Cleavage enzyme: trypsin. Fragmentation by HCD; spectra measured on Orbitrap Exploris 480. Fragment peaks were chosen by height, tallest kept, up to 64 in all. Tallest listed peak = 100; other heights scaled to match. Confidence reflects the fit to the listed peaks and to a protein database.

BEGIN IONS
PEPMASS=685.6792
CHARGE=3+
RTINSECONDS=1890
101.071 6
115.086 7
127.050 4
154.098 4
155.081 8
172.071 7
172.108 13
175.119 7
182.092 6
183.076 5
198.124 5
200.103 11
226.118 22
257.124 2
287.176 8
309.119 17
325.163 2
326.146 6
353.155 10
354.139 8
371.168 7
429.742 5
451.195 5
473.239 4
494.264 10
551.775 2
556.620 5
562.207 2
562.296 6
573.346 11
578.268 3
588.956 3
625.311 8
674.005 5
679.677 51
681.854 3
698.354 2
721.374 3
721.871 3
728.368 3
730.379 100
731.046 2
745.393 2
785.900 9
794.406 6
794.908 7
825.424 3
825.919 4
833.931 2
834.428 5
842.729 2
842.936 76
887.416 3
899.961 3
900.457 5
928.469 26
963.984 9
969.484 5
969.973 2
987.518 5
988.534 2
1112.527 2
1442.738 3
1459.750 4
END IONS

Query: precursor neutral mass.
2054.016 Da. Working: subtract the proton mass 1.00728 from the m/z, then multiply by 3.

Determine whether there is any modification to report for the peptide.
The answer is no.

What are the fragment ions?
175.119	y1 +R
573.346	y4 +LRE
287.176	y4++
745.393	y6 +GD
429.742	y7++ +I
987.518	y8 +E
494.264	y8++
551.775	y9++ +D
625.311	y10++ +F
681.854	y11++ +I
1459.750	y12 +P
730.379	y12++
794.406	y13++ +Q
842.936	y14++ +P
899.961	y15++ +N
928.469	y16++ +G
963.984	y17++ +A
200.103	b2 +QA
257.124	b3 +G
371.168	b4 +N
728.368	y6-NH3
1442.738	y12-NH3
721.374	y12-H2O++
721.871	y12-NH3++
785.900	y13-NH3++
833.931	y14-H2O++
834.428	y14-NH3++
182.092	b2-H2O
183.076	b2-NH3
353.155	b4-H2O
354.139	b4-NH3
451.195	b5-NH3
578.268	b6-H2O
101.071	a1
172.108	a2
679.677	precursor-H2O+++
172.071	int(GN)
198.124	int(PQ-CO)
226.118	int(PQ)
473.239	int(PIFD)
698.354	int(PQPIFD)
794.908	y13++ M+1
900.457	y15++ M+1

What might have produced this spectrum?
QAGNPQPIFDEIGDLRER
ID confidence: 0.99

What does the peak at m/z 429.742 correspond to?
The annotation at m/z 429.742 is y7++, which stands for the last 7 residues (IGDLRER), charge 2+.